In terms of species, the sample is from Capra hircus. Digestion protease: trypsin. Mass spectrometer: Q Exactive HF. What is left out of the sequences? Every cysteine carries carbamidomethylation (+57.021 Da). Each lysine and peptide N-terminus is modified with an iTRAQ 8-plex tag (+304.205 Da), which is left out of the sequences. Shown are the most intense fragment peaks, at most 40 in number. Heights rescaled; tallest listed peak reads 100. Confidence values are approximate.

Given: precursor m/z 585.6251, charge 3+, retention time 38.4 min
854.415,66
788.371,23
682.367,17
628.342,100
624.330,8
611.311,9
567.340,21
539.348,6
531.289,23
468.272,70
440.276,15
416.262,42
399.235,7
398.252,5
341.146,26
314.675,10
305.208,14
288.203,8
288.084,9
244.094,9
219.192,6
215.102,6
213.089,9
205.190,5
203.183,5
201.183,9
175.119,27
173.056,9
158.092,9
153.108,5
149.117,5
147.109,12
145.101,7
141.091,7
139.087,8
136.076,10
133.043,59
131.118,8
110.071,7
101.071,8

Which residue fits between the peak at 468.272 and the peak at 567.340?
The residue matching the gap of 99.068 is valine (V), residue mass 99.068.

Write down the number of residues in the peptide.
Residues: 12.

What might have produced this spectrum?
1. YVDGDLCPDQIR [0.99]

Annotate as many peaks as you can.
[(101.071, "imm. Q"), (133.043, "imm. C(cam)"), (136.076, "imm. Y"), (158.092, "y1-NH3"), (173.056, "int. DG"), (175.119, "y1"), (213.089, "int. PD"), (215.102, "int. VD"), (244.094, "int. DQ"), (288.084, "int. DGD"), (288.203, "y2"), (314.675, "y5++"), (341.146, "int. PDQ"), (398.252, "y3-H2O"), (399.235, "y3-NH3"), (416.262, "y3"), (440.276, "a1"), (468.272, "b1"), (531.289, "y4"), (539.348, "a2"), (567.340, "b2"), (611.311, "y5-NH3"), (628.342, "y5"), (682.367, "b3"), (788.371, "y6"), (854.415, "b5")]

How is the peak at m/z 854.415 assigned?
m/z 854.415 is labelled b5, which refers to the first 5 residues (YVDGD), charge 1+.

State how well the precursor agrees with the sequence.
The computed m/z is 585.6277; the error is therefore -4.4 ppm.

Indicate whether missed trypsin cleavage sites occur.
Zero missed sites.

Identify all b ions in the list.
b1, b2, b3 and b5.